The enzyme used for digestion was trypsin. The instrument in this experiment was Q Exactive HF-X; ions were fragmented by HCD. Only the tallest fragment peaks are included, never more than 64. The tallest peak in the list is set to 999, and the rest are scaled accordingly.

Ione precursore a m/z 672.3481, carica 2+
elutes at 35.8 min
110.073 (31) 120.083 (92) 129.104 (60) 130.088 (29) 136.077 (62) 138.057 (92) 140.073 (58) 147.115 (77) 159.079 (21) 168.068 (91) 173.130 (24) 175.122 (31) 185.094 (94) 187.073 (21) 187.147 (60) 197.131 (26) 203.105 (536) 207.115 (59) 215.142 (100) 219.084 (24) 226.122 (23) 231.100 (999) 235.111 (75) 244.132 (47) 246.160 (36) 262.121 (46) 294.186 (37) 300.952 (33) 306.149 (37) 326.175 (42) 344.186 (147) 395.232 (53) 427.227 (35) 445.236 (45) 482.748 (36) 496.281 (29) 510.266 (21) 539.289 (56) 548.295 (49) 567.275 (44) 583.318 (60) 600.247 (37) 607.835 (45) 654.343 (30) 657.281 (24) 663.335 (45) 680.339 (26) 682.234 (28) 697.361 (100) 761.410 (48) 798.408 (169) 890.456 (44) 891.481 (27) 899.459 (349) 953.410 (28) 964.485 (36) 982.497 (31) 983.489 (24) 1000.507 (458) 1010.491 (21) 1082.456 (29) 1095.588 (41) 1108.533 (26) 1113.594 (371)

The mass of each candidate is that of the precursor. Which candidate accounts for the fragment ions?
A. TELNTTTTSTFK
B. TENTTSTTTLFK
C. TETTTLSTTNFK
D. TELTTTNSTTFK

D.

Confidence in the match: 0.99
Fragment annotation:
Imm-F 120.083
y1-H2O 129.104
y1-NH3 130.088
y1 147.115
internal-LT-CO 187.147
internal-LT-H2O 197.131
a2 203.105
internal-LT 215.142
b2 231.100
y2 294.186
b3-H2O 326.175
b3 344.186
y3 395.232
b4-H2O 427.227
b4 445.236
y4 496.281
y10-H2O²⁺ 548.295
y5 583.318
p-H2O²⁺ 663.335
y6-NH3 680.339
y6 697.361
y7 798.408
y8 899.459
y9-H2O 982.497
y9-NH3 983.489
y9 1000.507
y10-H2O 1095.588
y10 1113.594